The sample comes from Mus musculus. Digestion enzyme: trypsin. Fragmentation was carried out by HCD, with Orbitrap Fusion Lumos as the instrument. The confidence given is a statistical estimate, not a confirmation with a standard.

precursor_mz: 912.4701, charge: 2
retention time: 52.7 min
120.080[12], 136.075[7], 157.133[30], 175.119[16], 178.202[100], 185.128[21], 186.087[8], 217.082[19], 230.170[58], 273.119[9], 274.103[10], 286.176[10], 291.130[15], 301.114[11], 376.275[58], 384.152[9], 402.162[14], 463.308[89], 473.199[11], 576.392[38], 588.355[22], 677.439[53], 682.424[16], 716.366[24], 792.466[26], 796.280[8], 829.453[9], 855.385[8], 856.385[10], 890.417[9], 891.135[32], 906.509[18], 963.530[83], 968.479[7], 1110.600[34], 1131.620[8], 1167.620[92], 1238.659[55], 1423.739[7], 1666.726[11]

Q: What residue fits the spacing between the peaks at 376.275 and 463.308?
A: The distance between the peaks is 87.033, which fits the residue mass of serine (S), 87.032.

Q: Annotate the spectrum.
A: 376.275 is y1 | 463.308 is y2 | 576.392 is y3 | 677.439 is y4 | 792.466 is y5 | 906.509 is y6 | 963.530 is y7 | 1110.600 is y8 | 1167.620 is y9 | 1238.659 is y10 | 1423.739 is y12 | 185.128 is b2 | 286.176 is b3 | 157.133 is a2 | 186.087 is GQ internal | 217.082 is TD internal | 274.103 is TDG internal | 301.114 is DGQ internal | 402.162 is TDGQ internal | 120.080 is imm. F | 230.170 is cleaved tag

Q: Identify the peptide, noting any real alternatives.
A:
* AITDGQAGFGNDTLSK[TMT6plex]: 0.99

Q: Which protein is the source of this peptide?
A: YTH domain-containing family protein 3 (Ythdf3, Q8BYK6), residues 165 to 180.